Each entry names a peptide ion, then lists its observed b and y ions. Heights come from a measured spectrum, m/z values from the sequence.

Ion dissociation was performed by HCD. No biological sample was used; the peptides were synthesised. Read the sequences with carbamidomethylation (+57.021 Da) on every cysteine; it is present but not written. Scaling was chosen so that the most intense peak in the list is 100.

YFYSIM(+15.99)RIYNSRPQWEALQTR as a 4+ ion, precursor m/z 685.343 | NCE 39
175.119 100 y1
276.167 7 y2
311.139 53 b2
404.225 12 y3
517.309 7 y4
564.793 17 y9^2
588.346 48 y5
640.006 14 y15^3
686.360 15 y11^2
717.389 22 y6
743.381 26 y12^2
755.723 12 y18^3
810.078 25 y19^3
824.913 54 y13^2
881.455 44 y14^2
903.468 35 y7
1031.527 18 y8
1128.580 73 y9

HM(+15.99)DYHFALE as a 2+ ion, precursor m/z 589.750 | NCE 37
148.060 13 y1
261.145 15 y2
285.102 6 b2
350.629 100 b5^2
400.129 11 b3
424.163 40 b6^2
459.682 18 b7^2
516.224 1 b8^2
563.192 31 b4
616.309 1 y5
700.251 56 b5
847.319 1 b6
894.399 1 y7
918.356 3 b7

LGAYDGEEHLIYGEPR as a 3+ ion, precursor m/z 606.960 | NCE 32
171.113 100 b2
242.150 31 b3
272.172 84 y2
405.213 26 b4
458.236 27 y4
492.767 10 y8^2
621.299 45 y5
650.320 46 y11^2
707.833 54 y12^2
734.383 47 y6
789.365 45 y13^2
824.884 33 y14^2
847.467 43 y7
853.394 68 y15^2
972.406 10 b9
984.526 14 y8
1085.490 8 b10
1113.569 10 y9

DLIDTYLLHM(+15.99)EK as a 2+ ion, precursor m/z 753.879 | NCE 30
147.113 7 y1
229.118 100 b2
276.155 3 y2
342.202 19 b3
393.713 1 y6^2
423.191 23 y3
457.229 11 b4
525.768 12 y8^2
558.277 11 b5
560.250 46 y4
583.282 17 y9^2
639.824 33 y10^2
673.334 33 y5
696.366 6 y11^2
721.340 10 b6
786.418 32 y6
834.424 7 b7
947.508 3 b8
949.481 31 y7
1050.529 26 y8
1084.567 5 b9
1165.556 66 y9
1231.603 3 b10
1278.640 16 y10
1360.645 1 b11

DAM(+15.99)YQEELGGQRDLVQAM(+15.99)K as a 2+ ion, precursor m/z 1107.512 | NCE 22
294.148 19 y2
365.185 20 y3
493.244 30 y4
592.312 12 y5
705.396 19 y6
883.314 8 b7
925.423 10 b16^2
940.962 13 y16^2
960.941 17 b17^2
1014.480 12 y17^2
1034.459 34 b18^2
1049.998 100 y18^2
1161.604 8 y10
1218.626 17 y11
1331.710 9 y12
1509.627 21 b13
1622.712 11 b14
1717.854 9 y15
1721.780 28 b15
1849.839 12 b16
1920.876 11 b17

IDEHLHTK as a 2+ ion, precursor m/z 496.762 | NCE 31
147.113 70 y1
229.118 32 b2
248.160 39 y2
382.706 91 y6^2
385.219 34 y3
440.220 100 y7^2
879.432 91 y7

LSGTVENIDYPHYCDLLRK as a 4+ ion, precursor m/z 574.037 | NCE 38
147.113 76 y1
201.123 94 b2
258.145 13 b3
359.193 22 b4
529.382 27 y4
552.785 49 y8^2
601.311 100 y9^2
682.843 35 y10^2
740.356 36 y11^2
804.440 42 y6
918.441 18 y14^2
967.503 55 y7
1104.562 20 y8
1201.615 40 y9

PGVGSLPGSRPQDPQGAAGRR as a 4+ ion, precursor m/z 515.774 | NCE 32
130.085 4 y3^3
155.081 29 b2
175.119 8 y1
254.150 9 b3
294.172 2 y6^2
311.171 3 b4
358.202 1 y7^2
406.728 100 y8^2
517.270 32 y15^3
554.964 7 y16^3
576.797 2 y11^2
583.975 8 y17^3
587.337 3 y6
602.982 42 y18^3
624.820 14 b13^2
636.005 17 y19^3
655.012 39 y20^3
726.874 2 y14^2
775.401 19 y15^2
812.449 2 y8
903.970 2 y18^2
1152.587 3 y11

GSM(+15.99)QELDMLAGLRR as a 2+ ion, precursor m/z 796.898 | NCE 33
145.061 5 b2
175.119 87 y1
292.096 7 b3
408.747 100 y7^2
420.155 7 b4
466.261 8 y8^2
501.326 7 y4
522.803 35 y9^2
572.363 9 y5
587.324 10 y10^2
651.353 11 y11^2
816.487 77 y7
931.514 8 y8
1173.641 8 y10
1418.677 8 b13